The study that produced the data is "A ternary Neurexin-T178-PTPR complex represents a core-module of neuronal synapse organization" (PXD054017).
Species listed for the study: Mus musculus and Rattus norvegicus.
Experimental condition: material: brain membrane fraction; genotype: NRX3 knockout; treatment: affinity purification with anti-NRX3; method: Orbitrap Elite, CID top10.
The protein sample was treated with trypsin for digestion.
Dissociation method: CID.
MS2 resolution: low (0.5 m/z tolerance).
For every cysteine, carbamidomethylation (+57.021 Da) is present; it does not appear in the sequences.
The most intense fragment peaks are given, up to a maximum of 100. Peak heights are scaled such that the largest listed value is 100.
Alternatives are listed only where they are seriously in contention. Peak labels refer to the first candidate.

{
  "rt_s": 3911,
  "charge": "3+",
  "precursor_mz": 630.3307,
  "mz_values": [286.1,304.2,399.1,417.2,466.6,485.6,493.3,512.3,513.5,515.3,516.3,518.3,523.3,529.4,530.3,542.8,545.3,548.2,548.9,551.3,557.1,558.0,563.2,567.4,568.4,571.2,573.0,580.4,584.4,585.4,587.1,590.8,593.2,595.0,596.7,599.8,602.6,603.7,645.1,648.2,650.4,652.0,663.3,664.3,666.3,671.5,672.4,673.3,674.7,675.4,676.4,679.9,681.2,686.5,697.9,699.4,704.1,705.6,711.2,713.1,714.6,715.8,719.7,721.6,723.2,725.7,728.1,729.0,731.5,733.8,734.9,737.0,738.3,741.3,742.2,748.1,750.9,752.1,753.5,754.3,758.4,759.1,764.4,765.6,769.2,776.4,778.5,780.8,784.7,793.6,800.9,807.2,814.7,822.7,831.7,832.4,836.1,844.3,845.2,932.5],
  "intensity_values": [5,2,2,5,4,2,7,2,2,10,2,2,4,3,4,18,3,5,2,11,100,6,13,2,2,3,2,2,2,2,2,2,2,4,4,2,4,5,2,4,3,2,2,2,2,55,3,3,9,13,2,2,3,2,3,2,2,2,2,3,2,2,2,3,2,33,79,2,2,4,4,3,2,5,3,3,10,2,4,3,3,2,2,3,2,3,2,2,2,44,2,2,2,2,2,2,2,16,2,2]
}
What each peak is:
mz,ion
545.3,y4+
671.5,y11++
728.1,y12++ +L
793.6,y13++ +M
844.3,y14++ +T
563.2,y14+++
548.2,b5+
776.4,b7+ +DL
557.1,y9++ or y14-H2O+++
Shortlist:
1) DSTMLDLQAQLKELQR	99%
Modified residues: none; Calculated monoisotopic mass: 1887.9724 Da; Mass error: -1.1 ppm; Explained intensity: 49%; Bond coverage: 6 of 15; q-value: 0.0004; Neutral mass: 1887.970 Da; Stretches of unproven order: D1-S2, D6-L7, Q8-K12, E13-R16